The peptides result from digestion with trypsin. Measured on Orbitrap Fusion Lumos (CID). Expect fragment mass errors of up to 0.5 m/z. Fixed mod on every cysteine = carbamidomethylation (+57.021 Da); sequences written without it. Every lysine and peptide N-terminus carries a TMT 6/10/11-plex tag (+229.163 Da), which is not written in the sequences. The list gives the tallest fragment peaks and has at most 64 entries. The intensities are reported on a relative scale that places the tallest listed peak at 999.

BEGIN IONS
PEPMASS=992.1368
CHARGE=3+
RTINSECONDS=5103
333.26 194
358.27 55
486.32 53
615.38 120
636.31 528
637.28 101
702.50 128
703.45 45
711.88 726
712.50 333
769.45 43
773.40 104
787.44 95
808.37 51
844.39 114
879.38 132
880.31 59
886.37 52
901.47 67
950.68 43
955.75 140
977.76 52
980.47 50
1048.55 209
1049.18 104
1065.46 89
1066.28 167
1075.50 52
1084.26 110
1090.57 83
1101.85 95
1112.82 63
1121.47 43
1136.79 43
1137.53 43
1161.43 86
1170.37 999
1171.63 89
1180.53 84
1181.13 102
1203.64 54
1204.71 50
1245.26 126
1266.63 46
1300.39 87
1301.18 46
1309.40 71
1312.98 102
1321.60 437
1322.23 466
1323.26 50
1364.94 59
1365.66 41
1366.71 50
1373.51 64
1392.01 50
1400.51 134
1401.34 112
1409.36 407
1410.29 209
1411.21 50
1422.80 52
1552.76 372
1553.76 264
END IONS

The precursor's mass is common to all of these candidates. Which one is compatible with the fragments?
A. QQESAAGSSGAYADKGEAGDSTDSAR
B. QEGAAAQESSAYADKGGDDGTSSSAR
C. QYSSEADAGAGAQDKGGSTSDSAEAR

Option A, QQESAAGSSGAYADKGEAGDSTDSAR. Matched b and y fragment ions: 35 for A, 13 for B and 7 for C.

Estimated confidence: 99%
Matched peaks:
y3: 333.26
y6: 636.31
y8: 808.37
y9: 879.38
y11: 1065.46
y12: 1422.80
y12++: 711.88
y13++: 769.45
y15++: 886.37
y17++: 950.68
y20++: 1066.28
y21++: 1101.85
y23++: 1180.53
y23+++: 787.44
y24++: 1245.26
y25++: 1309.40
b1: 358.27
b2: 486.32
b3: 615.38
b4: 702.50
b5: 773.40
b6: 844.39
b7: 901.47
b9: 1075.50
b11: 1203.64
b12: 1366.71
b14: 1552.76
b15++: 955.75
b17++: 1048.55
b18++: 1084.26
b19++: 1112.82
b20++: 1170.37
b23++: 1321.60
b25++: 1400.51
y23-H2O++: 1171.63
b20-H2O++ or b20-NH3++: 1161.43
b23-H2O++ or b23-NH3++: 1312.98
y6 M+1: 637.28
b4 M+1: 703.45
y9 M+1: 880.31
b14 M+1: 1553.76